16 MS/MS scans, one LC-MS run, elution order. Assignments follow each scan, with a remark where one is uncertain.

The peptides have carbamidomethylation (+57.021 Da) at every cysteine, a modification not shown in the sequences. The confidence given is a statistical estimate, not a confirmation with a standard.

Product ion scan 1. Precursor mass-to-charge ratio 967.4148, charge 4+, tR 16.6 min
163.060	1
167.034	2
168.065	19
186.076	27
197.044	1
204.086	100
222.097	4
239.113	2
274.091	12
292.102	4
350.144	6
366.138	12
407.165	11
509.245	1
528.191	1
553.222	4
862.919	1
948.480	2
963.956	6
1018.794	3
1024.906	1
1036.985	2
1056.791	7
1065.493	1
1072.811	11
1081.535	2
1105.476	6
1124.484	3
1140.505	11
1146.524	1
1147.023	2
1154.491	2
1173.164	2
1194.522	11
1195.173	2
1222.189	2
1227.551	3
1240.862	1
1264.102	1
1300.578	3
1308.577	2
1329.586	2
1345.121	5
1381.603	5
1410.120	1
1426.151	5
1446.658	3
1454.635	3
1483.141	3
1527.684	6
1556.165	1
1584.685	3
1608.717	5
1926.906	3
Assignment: not identified

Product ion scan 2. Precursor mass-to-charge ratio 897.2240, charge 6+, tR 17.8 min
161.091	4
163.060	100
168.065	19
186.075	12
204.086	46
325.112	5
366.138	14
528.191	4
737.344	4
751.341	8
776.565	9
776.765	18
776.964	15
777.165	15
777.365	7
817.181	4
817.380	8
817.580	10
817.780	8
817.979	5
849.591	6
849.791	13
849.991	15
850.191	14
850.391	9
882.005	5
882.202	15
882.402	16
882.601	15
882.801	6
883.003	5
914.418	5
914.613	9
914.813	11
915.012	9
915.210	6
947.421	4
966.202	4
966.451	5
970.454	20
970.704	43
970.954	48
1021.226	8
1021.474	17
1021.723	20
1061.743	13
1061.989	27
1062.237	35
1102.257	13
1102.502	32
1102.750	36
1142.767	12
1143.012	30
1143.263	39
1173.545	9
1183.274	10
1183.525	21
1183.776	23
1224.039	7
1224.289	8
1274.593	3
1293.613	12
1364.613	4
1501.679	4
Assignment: no peptide assigned

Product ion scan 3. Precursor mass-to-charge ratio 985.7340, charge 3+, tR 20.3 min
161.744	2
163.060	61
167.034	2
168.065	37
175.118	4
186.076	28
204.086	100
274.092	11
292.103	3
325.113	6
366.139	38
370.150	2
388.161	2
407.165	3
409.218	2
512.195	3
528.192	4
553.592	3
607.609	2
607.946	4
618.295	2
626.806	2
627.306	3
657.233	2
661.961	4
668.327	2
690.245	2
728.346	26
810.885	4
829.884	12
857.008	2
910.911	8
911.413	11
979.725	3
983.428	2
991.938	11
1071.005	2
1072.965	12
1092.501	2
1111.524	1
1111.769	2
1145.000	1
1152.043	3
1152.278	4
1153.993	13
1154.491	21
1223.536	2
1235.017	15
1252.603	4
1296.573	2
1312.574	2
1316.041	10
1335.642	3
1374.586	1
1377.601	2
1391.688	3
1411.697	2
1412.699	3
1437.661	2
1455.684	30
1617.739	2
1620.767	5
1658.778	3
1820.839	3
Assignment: SYHNQTISFR, glycosylated (about 1703 Da of glycan, composition uncertain) [90%]
Peaks accounted for: 204.09 = HexNAc oxonium | 366.14 = HexHexNAc oxonium | 168.07 = HexNAc-2H2O oxonium | 1455.68 = Y1 | 186.08 = HexNAc-H2O oxonium | 728.35 = Y1++ | 1072.97 = Y5++ | 829.88 = Y2++ | 991.94 = Y4++ | 911.41 = Y3++ isotope | 910.91 = Y3++ | 1252.60 = Y0 | 528.19 = Hex2HexNAc oxonium | 607.95 = Y3+++ isotope | 175.12 = y1 | 1820.84 = Y3 | 553.59 = Y2+++ | 627.31 = Y0++ isotope | 1658.78 = Y2 | 607.61 = Y3+++ | 409.22 = y3 | 388.16 = b3 | 626.81 = Y0++ | 370.15 = b3-H2O

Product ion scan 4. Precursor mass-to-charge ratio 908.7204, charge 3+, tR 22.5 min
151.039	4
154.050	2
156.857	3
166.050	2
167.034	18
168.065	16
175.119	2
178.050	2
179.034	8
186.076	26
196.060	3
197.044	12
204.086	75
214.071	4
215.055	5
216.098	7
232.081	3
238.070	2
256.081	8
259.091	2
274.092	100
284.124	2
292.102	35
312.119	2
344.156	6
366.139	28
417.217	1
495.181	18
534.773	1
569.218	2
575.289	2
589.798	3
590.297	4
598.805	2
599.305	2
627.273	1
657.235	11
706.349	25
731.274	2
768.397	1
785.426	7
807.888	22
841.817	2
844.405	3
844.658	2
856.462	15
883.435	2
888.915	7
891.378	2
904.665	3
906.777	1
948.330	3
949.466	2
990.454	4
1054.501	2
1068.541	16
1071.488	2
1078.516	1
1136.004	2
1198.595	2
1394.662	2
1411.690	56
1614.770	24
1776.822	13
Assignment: SQQPDAPLGTGANR and O-linked sugar of composition HexNAc2Hex2NeuAc2 (+1312.455 Da), position not fixed by the fragments [90%]
Peaks accounted for: 274.09 = NeuAc-H2O oxonium | 204.09 = HexNAc oxonium | 1411.69 = Y0 | 292.10 = NeuAc oxonium | 366.14 = HexHexNAc oxonium | 186.08 = HexNAc-H2O oxonium | 706.35 = Y0++ | 1614.77 = Y1 | 807.89 = Y1++ | 1068.54 = y11 | 168.07 = HexNAc-2H2O oxonium | 856.46 = y9 | 657.24 = HexHexNAcNeuAc oxonium | 785.43 = y8 | 216.10 = b2 | 344.16 = b3 | 590.30 = y12-NH3++ | 589.80 = y12-H2O++ | 575.29 = y6 | 599.31 = y12++ isotope | 284.12 = int PDA | 175.12 = y1 | 598.81 = y12++ | 768.40 = y8-NH3 | 534.77 = y11++ | 627.27 = b6 | 417.22 = y4

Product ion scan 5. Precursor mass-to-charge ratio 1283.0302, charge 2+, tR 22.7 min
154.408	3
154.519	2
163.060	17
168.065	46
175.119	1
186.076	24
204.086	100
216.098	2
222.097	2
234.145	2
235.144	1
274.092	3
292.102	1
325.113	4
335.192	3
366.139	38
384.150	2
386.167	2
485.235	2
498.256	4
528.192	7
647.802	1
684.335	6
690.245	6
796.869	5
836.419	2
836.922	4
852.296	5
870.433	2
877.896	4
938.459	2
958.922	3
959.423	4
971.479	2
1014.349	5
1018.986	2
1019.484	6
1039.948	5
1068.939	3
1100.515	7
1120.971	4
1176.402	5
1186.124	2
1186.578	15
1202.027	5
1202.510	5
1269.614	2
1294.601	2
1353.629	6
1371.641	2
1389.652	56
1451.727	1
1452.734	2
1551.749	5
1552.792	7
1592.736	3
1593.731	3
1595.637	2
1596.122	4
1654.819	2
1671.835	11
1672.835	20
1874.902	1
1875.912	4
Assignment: NTTSVWYTSK with an N-glycan of about 1378 Da, composition not settled [90%]
Peaks accounted for: 204.09 = HexNAc oxonium | 1389.65 = Y1 | 168.07 = HexNAc-2H2O oxonium | 366.14 = HexHexNAc oxonium | 186.08 = HexNAc-H2O oxonium | 1186.58 = Y0 | 528.19 = Hex2HexNAc oxonium | 684.34 = y5 | 796.87 = Y2++ | 1039.95 = Y5++ | 877.90 = Y3++ | 959.42 = Y4++ isotope | 498.26 = y4 | 335.19 = y3 | 1593.73 = Y2 isotope | 1592.74 = Y2 | 958.92 = Y4++ | 485.24 = b5-H2O | 386.17 = b4-H2O | 971.48 = y8 | 216.10 = b2 | 234.15 = y2 | 870.43 = y7

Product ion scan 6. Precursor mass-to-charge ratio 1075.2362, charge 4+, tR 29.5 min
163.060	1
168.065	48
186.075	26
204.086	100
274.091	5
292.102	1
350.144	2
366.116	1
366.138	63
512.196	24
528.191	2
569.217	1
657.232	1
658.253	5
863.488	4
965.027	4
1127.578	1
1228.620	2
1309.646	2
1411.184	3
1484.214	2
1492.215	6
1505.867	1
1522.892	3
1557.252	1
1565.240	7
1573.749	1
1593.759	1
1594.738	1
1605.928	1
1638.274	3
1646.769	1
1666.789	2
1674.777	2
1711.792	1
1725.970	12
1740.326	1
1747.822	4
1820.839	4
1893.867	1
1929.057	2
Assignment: unknown

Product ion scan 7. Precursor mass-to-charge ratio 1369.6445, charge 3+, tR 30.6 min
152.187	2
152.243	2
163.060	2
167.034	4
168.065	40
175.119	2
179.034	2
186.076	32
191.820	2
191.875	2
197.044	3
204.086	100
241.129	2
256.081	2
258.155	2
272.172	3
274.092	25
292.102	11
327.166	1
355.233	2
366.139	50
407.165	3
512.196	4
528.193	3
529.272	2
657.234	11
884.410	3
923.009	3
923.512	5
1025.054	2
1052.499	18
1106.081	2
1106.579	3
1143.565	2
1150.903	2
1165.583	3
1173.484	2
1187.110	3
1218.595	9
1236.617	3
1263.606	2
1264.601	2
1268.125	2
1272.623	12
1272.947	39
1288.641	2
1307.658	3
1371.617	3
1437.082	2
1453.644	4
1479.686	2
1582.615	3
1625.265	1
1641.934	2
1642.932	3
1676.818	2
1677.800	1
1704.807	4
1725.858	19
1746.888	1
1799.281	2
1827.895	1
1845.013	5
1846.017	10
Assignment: unknown

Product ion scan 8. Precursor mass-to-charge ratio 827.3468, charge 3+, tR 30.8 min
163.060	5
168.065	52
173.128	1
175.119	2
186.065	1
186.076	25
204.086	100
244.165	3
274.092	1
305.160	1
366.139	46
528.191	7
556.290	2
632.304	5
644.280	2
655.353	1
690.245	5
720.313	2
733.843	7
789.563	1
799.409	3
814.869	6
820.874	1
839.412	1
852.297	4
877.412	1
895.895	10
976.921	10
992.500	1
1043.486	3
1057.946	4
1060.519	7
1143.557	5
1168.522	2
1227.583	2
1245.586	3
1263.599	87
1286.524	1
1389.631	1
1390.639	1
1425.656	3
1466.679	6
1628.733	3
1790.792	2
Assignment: FN[+1419.5022]GSVSFFR [90%]
Molecular formula: C104H158N16O53 | Error: +1.0 ppm | Bonds covered: 4 of 8 | Order taken from the database: F1-N2, G3-S4, S6-F8
Peaks accounted for: 204.09 = HexNAc oxonium | 1263.60 = Y1 | 168.07 = HexNAc-2H2O oxonium | 366.14 = HexHexNAc oxonium | 186.08 = HexNAc-H2O oxonium | 895.90 = Y4++ | 976.92 = Y5++ | 528.19 = Hex2HexNAc oxonium | 1060.52 = Y0 | 733.84 = Y2++ | 1466.68 = Y2 | 814.87 = Y3++ | 632.30 = Y1++ | 1628.73 = Y3 | 799.41 = y7 | 175.12 = y1 | 556.29 = y4 | 1790.79 = Y4 | 305.16 = y2-NH3 | 655.35 = y5

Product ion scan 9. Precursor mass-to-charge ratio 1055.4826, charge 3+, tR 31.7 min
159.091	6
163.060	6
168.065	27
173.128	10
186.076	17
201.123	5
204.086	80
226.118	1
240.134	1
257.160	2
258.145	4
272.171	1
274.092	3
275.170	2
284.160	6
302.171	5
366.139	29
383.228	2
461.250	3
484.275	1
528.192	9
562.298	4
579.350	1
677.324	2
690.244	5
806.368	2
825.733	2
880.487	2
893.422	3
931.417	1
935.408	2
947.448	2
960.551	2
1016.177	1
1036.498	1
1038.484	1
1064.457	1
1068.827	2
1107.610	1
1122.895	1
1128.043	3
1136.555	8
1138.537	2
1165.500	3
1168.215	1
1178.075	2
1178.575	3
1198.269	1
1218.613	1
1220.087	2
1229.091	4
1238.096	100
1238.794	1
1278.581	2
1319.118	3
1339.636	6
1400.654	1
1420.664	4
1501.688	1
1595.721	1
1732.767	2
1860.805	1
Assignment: SITVTLGAHN[+892.3172]ITEEEDTWQK [90%]
Molecular formula: C132H210N28O61 | Error: +2.2 ppm | Bonds covered: 12 of 19 | Order taken from the database: S1-I2, V4-H9, Q19-K20
Peaks accounted for: 1238.10 = Y1++ | 204.09 = HexNAc oxonium | 366.14 = HexHexNAc oxonium | 168.07 = HexNAc-2H2O oxonium | 186.08 = HexNAc-H2O oxonium | 173.13 = a2 | 528.19 = Hex2HexNAc oxonium | 1136.56 = Y0++ | 284.16 = b3-H2O | 159.09 = immonium W | 1339.64 = Y2++ | 201.12 = b2 | 302.17 = b3 | 1420.66 = Y3++ | 258.15 = y2-NH3 | 562.30 = y4 | 1165.50 = y9 | 893.42 = Y2+++ | 461.25 = y3 | 275.17 = y2 | 880.49 = b9 | 383.23 = b4-H2O | 947.45 = Y3+++ | 677.32 = y5 | 806.37 = y6 | 825.73 = Y1+++ | 1278.58 = y10 | 257.16 = y2-H2O | 935.41 = y7 | 484.28 = b5-H2O | 1064.46 = y8 | 1501.69 = Y4++ | 1107.61 = b11 | 1036.50 = y18++

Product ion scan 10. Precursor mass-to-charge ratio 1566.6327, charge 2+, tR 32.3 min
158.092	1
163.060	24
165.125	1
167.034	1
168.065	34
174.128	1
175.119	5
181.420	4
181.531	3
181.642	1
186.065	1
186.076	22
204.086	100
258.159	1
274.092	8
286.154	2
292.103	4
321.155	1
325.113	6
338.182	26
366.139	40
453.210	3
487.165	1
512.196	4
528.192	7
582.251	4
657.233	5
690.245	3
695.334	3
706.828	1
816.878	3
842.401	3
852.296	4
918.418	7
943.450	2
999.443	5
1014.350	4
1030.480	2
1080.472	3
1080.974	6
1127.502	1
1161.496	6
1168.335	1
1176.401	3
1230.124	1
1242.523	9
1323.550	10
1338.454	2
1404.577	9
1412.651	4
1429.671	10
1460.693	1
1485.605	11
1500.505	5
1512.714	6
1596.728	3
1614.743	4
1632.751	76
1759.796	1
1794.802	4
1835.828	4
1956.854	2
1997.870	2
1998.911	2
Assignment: VWNSTFIEDYR, glycosylated (about 1703 Da of glycan, composition uncertain) [90%]
Peaks accounted for: 204.09 = HexNAc oxonium | 1632.75 = Y1 | 366.14 = HexHexNAc oxonium | 168.07 = HexNAc-2H2O oxonium | 338.18 = y2 | 186.08 = HexNAc-H2O oxonium | 1429.67 = Y0 | 918.42 = Y2++ | 528.19 = Hex2HexNAc oxonium | 1161.50 = Y5++ | 1080.97 = Y4++ isotope | 999.44 = Y3++ | 175.12 = y1 | 1835.83 = Y2 | 582.25 = y4 | 1080.47 = Y4++ | 816.88 = Y1++ | 842.40 = y6 | 695.33 = y5 | 453.21 = y3 | 1030.48 = y8 | 1997.87 = Y3 | 286.15 = b2 | 943.45 = y7 | 321.16 = y2-NH3 | 1127.50 = y9-NH3 | 258.16 = a2 | 158.09 = y1-NH3

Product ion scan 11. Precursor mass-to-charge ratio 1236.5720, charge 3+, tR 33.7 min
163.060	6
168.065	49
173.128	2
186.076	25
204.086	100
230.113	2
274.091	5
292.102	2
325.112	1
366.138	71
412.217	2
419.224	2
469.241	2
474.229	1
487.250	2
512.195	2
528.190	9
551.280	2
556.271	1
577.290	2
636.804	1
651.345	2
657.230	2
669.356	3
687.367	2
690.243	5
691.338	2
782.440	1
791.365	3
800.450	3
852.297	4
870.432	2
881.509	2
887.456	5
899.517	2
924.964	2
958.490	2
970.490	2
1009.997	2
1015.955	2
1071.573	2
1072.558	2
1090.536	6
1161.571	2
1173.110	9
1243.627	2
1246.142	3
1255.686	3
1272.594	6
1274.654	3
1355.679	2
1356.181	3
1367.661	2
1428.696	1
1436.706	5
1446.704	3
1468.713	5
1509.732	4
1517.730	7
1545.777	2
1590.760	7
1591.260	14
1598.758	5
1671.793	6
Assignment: SLTQGSLIVGDLAPVNGTSQGK plus an N-glycan near 1566 Da; its composition is open [90%]
Peaks accounted for: 204.09 = HexNAc oxonium | 366.14 = HexHexNAc oxonium | 168.07 = HexNAc-2H2O oxonium | 186.08 = HexNAc-H2O oxonium | 1173.11 = Y1++ | 528.19 = Hex2HexNAc oxonium | 1517.73 = Y5++ | 887.46 = y9 | 1436.71 = Y4++ | 1255.69 = b13 | 1356.18 = Y3++ isotope | 1274.65 = Y2++ | 1246.14 = Y1+Fuc++ | 669.36 = b7-H2O | 800.45 = b8 | 1243.63 = y13 | 577.29 = y6 | 1071.57 = b11 | 870.43 = y9-NH3 | 419.22 = y4 | 899.52 = b9 | 412.22 = b4-H2O | 687.37 = b7 | 691.34 = y7 | 1355.68 = Y3++ | 230.11 = int TQ | 958.49 = y10 | 173.13 = a2 | 469.24 = b5-H2O | 487.25 = b5 | 881.51 = b9-H2O | 512.20 = HexHexNAcFuc oxonium | 556.27 = b6-H2O | 782.44 = b8-H2O

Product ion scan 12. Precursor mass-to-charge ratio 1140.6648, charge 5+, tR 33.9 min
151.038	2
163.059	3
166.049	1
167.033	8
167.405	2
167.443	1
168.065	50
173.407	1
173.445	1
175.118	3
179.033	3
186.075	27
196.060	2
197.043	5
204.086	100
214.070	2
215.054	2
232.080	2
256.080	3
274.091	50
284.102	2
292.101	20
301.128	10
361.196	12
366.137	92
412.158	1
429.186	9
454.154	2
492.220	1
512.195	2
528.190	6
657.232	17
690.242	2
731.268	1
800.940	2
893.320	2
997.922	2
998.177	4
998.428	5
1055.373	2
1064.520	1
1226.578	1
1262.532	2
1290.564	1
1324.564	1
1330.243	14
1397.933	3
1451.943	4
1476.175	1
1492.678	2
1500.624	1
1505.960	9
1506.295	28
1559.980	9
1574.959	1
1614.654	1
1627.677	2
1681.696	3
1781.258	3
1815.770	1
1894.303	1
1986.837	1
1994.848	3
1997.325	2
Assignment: none found

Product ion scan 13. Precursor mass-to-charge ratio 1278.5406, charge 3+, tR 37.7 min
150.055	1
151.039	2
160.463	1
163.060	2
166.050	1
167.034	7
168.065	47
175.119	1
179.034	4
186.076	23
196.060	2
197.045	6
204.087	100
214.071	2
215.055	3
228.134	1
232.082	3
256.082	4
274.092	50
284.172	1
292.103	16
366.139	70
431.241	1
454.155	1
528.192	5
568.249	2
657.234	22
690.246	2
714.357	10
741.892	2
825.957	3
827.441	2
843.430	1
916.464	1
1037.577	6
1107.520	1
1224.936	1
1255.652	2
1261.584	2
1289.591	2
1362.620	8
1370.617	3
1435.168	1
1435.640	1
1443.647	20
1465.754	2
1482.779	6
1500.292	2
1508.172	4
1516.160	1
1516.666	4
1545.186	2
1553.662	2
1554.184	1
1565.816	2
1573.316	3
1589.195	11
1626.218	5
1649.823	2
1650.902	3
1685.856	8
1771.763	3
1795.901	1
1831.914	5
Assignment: N[+2350.8304]LSMPLLPADFHK [90%]
Molecular formula: C158H253N23O83S | Error: -0.1 ppm | Bonds covered: 6 of 12 | Order taken from the database: N1-L2, S3-M4, P5-L6, P8-D10, H12-K13
Peaks accounted for: 204.09 = HexNAc oxonium | 366.14 = HexHexNAc oxonium | 274.09 = NeuAc-H2O oxonium | 168.07 = HexNAc-2H2O oxonium | 186.08 = HexNAc-H2O oxonium | 657.23 = HexHexNAcNeuAc oxonium | 292.10 = NeuAc oxonium | 714.36 = y6 | 1685.86 = Y1 | 1482.78 = Y0 | 1037.58 = y9 | 1831.91 = Y1+Fuc | 528.19 = Hex2HexNAc oxonium | 1255.65 = y11 | 568.25 = int PADFH | 741.89 = Y0++ | 827.44 = y7 | 916.46 = Y1+Fuc++ | 284.17 = y2 | 431.24 = y3 | 843.43 = Y1++ | 228.13 = b2

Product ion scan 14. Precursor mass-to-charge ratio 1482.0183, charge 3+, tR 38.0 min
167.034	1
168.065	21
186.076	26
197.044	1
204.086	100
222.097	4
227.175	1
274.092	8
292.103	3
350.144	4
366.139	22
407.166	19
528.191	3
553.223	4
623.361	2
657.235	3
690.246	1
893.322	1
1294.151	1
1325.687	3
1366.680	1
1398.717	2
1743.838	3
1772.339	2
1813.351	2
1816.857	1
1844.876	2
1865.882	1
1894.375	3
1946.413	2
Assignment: unidentified

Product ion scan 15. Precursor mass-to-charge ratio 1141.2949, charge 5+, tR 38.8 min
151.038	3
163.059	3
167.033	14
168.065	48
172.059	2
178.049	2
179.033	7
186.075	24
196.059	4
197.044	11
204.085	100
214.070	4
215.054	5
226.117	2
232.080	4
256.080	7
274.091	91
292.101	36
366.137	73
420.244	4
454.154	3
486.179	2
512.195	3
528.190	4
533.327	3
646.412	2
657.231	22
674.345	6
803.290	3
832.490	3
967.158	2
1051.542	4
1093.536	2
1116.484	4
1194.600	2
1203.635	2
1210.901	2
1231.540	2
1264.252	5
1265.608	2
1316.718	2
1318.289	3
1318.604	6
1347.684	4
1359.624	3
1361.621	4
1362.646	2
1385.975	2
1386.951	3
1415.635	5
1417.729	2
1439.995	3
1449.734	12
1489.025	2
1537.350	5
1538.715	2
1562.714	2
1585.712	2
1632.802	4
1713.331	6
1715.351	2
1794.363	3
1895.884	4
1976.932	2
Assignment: M[+15.9949]VSHHN[+3007.0580]LTTGATLINEQWLLTTAK [90%]
Molecular formula: C233H377N41O120S | Error: +0.0 ppm | Bonds covered: 6 of 23 | Order taken from the database: M1-L13, N15-Q17, T21-K24
Peaks accounted for: 204.09 = HexNAc oxonium | 274.09 = NeuAc-H2O oxonium | 366.14 = HexHexNAc oxonium | 168.07 = HexNAc-2H2O oxonium | 292.10 = NeuAc oxonium | 186.08 = HexNAc-H2O oxonium | 657.23 = HexHexNAcNeuAc oxonium | 1449.73 = Y1++ | 1713.33 = Y4++ | 528.19 = Hex2HexNAc oxonium | 420.24 = y4 | 512.20 = HexHexNAcFuc oxonium | 533.33 = y5 | 832.49 = y7 | 1794.36 = Y5++ | 646.41 = y6 | 1203.64 = y10 | 1316.72 = y11 | 1362.65 = b13-NH3

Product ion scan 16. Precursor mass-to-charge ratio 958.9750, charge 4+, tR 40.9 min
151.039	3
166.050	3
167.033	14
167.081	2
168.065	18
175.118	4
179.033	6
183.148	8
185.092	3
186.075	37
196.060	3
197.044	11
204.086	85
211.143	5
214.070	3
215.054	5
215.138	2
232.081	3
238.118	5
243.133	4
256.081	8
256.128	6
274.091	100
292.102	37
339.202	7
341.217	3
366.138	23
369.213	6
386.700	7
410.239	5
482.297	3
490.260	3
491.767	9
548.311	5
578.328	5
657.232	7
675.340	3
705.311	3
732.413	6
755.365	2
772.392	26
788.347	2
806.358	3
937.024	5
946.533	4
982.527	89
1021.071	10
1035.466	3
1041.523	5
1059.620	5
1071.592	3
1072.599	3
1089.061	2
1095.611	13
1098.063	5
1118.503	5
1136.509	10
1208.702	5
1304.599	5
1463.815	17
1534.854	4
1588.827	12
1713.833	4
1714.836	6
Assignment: IEETTMTTQTPAPIQAPSAILPLPGQSVER with O-linked sugar of composition HexNAc1Hex1NeuAc1 (+656.228 Da) (unlocalised) [90%]
Peaks accounted for: 274.09 = NeuAc-H2O oxonium | 982.53 = y9 | 204.09 = HexNAc oxonium | 292.10 = NeuAc oxonium | 186.08 = HexNAc-H2O oxonium | 772.39 = y7 | 366.14 = HexHexNAc oxonium | 168.07 = HexNAc-2H2O oxonium | 1463.82 = y14 | 1095.61 = y10 | 1588.83 = Y0++ | 1136.51 = b10 | 1021.07 = y20++ | 491.77 = y9++ | 183.15 = int PI-CO | 339.20 = int PIQ | 386.70 = y7++ | 657.23 = HexHexNAcNeuAc oxonium | 369.21 = int PSAI | 732.41 = y14++ | 256.13 = int APS | 1714.84 = b16 isotope | 1304.60 = b12 | 548.31 = y10++ | 937.02 = y18++ | 1208.70 = y11 | 211.14 = int PI | 1118.50 = b10-H2O | 410.24 = int APIQ | 578.33 = int PAPIQA | 238.12 = int APS-H2O | 1534.85 = y15 | 175.12 = y1 | 243.13 = b2 | 1713.83 = b16 | 482.30 = int PSAIL | 1035.47 = b9 | 705.31 = b6 | 1071.59 = y21++ | 675.34 = y6 | 185.09 = int PS | 806.36 = b7 | 490.26 = y4 | 215.14 = a2 | 755.37 = y7-NH3 | 167.08 = int PS-H2O | 788.35 = b7-H2O

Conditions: Digested with trypsin. The data were collected using HCD fragmentation.